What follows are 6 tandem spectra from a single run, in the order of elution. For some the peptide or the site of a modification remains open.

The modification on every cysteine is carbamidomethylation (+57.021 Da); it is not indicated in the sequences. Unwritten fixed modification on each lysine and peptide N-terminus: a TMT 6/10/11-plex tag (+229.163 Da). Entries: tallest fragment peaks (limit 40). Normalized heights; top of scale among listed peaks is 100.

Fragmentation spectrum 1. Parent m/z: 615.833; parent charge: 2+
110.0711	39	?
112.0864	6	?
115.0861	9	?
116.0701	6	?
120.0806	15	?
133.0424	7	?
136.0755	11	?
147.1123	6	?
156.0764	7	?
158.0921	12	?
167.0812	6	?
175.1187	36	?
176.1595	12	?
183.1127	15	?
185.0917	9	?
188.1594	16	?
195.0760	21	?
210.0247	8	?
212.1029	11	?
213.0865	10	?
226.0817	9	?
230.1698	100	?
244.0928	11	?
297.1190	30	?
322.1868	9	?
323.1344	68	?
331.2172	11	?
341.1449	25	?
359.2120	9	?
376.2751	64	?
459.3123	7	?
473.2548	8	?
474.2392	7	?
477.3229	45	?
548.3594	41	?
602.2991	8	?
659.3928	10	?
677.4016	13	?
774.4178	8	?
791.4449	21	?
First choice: no reliable match

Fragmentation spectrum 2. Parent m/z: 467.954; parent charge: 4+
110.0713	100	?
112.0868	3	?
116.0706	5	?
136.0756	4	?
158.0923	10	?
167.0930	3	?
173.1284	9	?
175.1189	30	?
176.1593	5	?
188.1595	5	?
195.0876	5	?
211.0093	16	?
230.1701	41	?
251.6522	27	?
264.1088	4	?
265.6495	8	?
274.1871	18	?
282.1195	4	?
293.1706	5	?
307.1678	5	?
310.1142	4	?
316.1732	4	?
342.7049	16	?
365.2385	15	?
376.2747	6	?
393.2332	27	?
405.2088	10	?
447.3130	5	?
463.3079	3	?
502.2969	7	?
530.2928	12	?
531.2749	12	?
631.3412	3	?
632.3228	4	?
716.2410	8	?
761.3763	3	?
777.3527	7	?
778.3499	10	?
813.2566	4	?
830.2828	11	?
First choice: no confident match

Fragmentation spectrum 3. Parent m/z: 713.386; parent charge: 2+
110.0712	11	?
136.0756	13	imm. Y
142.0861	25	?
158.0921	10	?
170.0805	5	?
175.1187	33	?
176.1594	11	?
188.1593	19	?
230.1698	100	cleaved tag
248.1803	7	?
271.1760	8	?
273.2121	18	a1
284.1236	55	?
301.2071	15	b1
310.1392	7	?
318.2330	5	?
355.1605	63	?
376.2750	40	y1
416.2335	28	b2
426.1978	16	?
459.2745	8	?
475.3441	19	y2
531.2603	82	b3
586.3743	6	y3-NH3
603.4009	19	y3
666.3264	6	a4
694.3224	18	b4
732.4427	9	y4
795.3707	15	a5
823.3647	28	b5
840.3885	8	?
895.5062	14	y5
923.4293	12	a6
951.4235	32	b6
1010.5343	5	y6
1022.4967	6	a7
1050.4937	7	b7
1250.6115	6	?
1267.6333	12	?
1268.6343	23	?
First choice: ADDYEQVK - high
Cleavages seen: 7 of 7; Protein's organism: Homo sapiens

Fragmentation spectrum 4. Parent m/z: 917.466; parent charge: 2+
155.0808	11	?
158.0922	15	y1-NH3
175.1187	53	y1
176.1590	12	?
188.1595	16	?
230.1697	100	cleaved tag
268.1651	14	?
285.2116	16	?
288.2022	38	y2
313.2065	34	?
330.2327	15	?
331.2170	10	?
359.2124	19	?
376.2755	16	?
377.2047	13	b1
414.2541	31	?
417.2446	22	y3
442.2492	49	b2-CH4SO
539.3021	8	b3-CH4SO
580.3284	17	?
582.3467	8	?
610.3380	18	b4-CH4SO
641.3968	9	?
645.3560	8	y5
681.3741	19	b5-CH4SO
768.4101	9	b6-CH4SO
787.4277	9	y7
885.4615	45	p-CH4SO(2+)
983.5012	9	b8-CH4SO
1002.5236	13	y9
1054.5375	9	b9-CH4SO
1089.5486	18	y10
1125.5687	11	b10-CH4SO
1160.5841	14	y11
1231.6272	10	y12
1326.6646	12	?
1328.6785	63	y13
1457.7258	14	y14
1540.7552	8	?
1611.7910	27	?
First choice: M[Oxidation]EPAASSQAAVEELR - high
Cleavages seen: 11 of 14; Protein's organism: Homo sapiens

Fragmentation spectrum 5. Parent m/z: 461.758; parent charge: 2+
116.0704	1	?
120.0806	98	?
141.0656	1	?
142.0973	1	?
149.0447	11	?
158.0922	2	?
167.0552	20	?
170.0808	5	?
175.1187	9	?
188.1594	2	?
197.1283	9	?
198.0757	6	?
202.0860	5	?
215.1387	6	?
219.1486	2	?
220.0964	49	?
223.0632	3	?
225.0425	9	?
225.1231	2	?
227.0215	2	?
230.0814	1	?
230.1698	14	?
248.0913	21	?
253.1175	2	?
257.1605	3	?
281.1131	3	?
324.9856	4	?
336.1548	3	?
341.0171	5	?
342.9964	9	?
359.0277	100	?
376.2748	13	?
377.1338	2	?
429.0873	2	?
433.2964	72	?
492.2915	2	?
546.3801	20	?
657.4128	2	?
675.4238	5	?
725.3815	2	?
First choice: unassigned

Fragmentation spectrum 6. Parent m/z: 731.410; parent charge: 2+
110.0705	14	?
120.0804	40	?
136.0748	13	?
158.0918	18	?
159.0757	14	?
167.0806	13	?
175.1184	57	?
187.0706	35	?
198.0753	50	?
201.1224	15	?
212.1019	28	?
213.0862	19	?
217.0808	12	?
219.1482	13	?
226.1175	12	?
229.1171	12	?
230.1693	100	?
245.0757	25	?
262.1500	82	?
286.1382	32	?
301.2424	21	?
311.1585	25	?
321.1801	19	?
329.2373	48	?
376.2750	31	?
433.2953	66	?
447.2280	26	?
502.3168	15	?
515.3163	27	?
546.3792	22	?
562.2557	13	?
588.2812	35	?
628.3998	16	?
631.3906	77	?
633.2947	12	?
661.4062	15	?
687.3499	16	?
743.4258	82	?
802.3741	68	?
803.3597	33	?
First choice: no confident match

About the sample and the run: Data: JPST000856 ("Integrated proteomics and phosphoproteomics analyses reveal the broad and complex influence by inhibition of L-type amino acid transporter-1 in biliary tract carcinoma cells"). The specimen is from Homo sapiens. Experimental condition: strain: KKU-100; material: biliary tract cancer cells; extract: whole proteome. The proteins had been digested by trypsin. Instrument of acquisition: Q Exactive.